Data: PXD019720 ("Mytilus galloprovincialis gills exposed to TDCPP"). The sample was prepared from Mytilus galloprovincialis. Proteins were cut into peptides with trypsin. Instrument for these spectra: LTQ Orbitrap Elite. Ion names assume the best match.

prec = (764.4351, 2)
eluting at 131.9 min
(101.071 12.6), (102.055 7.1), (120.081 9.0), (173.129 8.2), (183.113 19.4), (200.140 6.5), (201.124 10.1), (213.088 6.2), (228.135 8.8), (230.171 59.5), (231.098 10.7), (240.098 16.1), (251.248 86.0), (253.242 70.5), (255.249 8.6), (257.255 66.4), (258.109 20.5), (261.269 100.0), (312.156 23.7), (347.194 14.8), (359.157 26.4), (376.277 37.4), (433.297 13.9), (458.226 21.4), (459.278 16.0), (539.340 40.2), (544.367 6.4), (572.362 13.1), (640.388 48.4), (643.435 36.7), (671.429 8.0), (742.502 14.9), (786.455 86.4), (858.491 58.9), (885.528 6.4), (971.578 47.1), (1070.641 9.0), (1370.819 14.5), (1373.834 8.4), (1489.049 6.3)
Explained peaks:
y1 376.277
y2 539.340
y3 640.388
y5 858.491
y6 971.578
y7 1070.641
b2 201.124
b4 458.226
b2-H2O 183.113
b3-H2O 312.156
a2 173.129
internal TEQ 359.157
imm Q 101.071
imm E 102.055
imm F 120.081
tag ion 230.171
Proposed peptide: VTEQVLAFTYK(tmt)
Estimated confidence: 99%
Monoisotopic mass: 1526.8547 Da; Mass error: +0.6 ppm; Explained intensity: 40%; Bond coverage: 7 of 10; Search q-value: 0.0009; Precursor neutral mass: 1526.856 Da